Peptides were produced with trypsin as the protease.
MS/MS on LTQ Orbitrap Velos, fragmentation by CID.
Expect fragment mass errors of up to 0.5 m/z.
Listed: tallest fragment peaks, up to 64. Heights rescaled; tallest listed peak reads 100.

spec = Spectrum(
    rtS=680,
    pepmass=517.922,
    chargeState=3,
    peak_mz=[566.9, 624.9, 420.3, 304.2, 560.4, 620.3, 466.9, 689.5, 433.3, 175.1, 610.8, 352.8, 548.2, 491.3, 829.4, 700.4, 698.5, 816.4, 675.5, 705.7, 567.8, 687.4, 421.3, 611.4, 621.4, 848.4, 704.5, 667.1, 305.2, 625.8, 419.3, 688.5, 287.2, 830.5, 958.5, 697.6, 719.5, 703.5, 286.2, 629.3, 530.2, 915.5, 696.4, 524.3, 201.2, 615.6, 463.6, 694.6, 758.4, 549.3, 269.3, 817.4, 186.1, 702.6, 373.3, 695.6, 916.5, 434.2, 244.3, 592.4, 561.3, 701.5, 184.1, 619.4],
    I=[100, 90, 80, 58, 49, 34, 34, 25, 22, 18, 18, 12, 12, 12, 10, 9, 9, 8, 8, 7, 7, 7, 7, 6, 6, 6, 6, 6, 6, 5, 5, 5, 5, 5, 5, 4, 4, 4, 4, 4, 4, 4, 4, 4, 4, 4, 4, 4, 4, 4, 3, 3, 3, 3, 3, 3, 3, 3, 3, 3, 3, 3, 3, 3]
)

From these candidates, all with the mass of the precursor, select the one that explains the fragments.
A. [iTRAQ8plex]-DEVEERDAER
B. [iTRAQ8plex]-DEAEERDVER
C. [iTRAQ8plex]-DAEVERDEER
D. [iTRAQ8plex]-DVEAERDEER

C; [iTRAQ8plex]-DAEVERDEER.

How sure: 99%
Marked peaks:
175.1,y1
286.2,y2-H2O
287.2,y2-NH3
304.2,y2
352.8,y5²⁺
420.3,b1
421.3,b1 iso1
433.3,y3
434.2,y3 iso1
466.9,y7²⁺
491.3,b2
530.2,y4-H2O
548.2,y4
549.3,y4 iso1
560.4,b7²⁺
566.9,y9²⁺
592.4,a3
620.3,b3
621.4,b3 iso1
624.9,b8²⁺
689.5,b9²⁺
719.5,b4
816.4,y6-NH3
817.4,y6-NH3 iso1
848.4,b5